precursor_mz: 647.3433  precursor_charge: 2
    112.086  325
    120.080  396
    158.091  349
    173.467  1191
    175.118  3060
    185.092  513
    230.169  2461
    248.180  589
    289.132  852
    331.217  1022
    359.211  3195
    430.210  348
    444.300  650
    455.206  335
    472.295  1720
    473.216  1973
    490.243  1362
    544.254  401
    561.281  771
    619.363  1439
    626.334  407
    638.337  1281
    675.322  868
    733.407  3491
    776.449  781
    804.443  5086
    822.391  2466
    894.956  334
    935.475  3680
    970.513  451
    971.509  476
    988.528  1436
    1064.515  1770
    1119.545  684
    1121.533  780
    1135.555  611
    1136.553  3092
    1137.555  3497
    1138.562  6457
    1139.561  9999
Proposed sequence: (+229.16)-EIFNAPSMR
Match confidence: near certain, 99%
Modified residues: a TMT 6/10/11-plex tag on the N-terminus
Chemical formula: C54[13C]4H93N14[15N]O16S
Calculated mass: 1292.6750 Da
Precursor mass error: -2.3 ppm
Share of listed intensity explained: 58%
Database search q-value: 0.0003
Source protein: Uncharacterized protein (CTHT_0048040, G0SAW6)
Position in protein: 531-539
Taxon: Chaetomium thermophilum
Precursor neutral mass: 1292.672 Da
Residues whose order the peaks leave open: P6-S7
Interpreted peaks:
175.118: y1+
490.243: y4+
561.281: y5+
675.322: y6+
822.391: y7+
935.475: y8+
359.211: b1+
472.295: b2+
619.363: b3+
733.407: b4+
804.443: b5+
988.528: b7+
158.091: y1-NH3+
289.132: y2-NH3+
473.216: y4-NH3+
544.254: y5-NH3+
970.513: b7-H2O+
971.509: b7-NH3+
331.217: a1+
444.300: a2+
776.449: a5+
638.337: prec-H2O++
185.092: int. PS
430.210: int. FNAP
112.086: R-NH3 immonium
120.080: F immonium
230.169: intact tag

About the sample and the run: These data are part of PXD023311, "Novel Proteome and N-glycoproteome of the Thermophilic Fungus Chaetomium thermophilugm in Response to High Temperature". The sample material stems from Thermochaetoides thermophila. Proteolysis was carried out with trypsin. Spectra from Q Exactive Plus, fragmentation method HCD.